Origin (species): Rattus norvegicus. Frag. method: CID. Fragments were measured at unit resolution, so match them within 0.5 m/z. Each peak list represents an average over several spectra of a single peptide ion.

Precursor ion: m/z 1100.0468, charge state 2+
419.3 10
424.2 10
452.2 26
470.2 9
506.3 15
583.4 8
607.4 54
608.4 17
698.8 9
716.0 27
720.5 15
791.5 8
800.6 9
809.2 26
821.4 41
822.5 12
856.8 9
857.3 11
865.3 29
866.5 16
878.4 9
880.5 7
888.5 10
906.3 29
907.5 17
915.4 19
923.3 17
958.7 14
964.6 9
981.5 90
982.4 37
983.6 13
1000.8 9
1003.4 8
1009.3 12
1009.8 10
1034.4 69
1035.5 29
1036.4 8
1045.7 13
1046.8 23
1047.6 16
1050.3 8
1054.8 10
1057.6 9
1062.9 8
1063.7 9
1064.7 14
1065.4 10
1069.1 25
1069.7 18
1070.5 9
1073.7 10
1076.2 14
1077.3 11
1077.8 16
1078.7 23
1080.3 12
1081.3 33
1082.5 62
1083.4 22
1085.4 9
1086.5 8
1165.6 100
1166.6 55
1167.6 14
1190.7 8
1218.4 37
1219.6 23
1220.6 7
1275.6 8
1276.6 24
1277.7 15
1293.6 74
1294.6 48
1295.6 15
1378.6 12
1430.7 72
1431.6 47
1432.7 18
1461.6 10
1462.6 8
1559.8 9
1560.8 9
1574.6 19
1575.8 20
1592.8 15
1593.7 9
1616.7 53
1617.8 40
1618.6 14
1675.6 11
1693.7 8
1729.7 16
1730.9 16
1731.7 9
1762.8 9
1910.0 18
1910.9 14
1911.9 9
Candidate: E(pyro)ATSVLGEHQALC(cam)TITSFPR (confidence 99%)
PTMs: cyclisation to pyroglutamate on E1 and carbamidomethylation on C13
Theoretical neutral mass: 2198.0790 Da
Intensity explained: 55%
Bond coverage: 13 of 19
Protein: Glutamate--cysteine ligase catalytic subunit (Gclc, P19468)
Location: 130-149
Species: Rattus norvegicus
Identified fragments: y3 419.3, b5-H2O 452.2, b5 470.2, y4 506.3, y5 607.4, y5 iso1 608.4, y12++ 716.0, y6 720.5, y7 821.4, y7 iso1 822.5, a9 878.4, b9 906.3, y17++ 958.7, y8 981.5, y8 iso1 982.4, b10 1034.4, b10 iso1 1035.5, y10 1165.6, y10 iso1 1166.6, a12 1190.7, y11-H2O 1275.6, y11-NH3 1276.6, y11-NH3 iso1 1277.7, y11 1293.6, y11 iso1 1294.6, b13 1378.6, y12 1430.7, y12 iso1 1431.6, b14-H2O 1461.6, y13 1559.8, y13 iso1 1560.8, b15 1592.8, b15 iso1 1593.7, y14 1616.7, y14 iso1 1617.8, b16 1693.7, y15 1729.7, b17-H2O 1762.8